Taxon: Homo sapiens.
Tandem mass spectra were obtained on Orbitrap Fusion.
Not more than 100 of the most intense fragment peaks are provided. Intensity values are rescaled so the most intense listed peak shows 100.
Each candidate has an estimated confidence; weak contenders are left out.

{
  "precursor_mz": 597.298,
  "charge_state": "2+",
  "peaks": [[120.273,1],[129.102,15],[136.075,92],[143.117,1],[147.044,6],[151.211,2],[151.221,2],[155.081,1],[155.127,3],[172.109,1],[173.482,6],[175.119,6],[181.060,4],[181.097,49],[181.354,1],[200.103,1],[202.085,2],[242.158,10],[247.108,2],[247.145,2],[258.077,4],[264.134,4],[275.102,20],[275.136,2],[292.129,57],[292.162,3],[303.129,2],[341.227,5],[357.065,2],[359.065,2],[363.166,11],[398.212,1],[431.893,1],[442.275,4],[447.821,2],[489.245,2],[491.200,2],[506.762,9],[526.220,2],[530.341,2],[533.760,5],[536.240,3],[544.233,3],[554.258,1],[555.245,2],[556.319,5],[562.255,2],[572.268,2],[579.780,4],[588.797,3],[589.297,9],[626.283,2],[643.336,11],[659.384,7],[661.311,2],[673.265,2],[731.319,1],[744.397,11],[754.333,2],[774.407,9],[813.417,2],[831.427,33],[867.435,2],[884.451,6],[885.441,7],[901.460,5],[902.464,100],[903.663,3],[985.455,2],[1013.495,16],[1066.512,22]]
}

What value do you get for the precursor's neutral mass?
First m/z − 1.00728, then × 2: 1192.581 Da.

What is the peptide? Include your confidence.
YQASTSNTVSK[Label:13C(6)15N(2)]
Confidence: confident, 99%

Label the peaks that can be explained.
y9+ (902.464) | Y immonium (136.075) | b2+ (292.129) | y8+ (831.427) | b2-NH3+ (275.102) | y10-NH3+ (1013.495) | b3+ (363.166) | y7+ (744.397) | y2+ (242.158) | y10-H2O++ (506.762) | y9-NH3+ (885.441) | y9-H2O+ (884.451) | y3+ (341.227) | y5+ (556.319) | y4+ (442.275) | a2+ (264.134) | y1+ (155.127) | int SN (202.085) | y8-H2O+ (813.417) | int TSN (303.129) | int QA (200.103) | int QA-CO (172.109)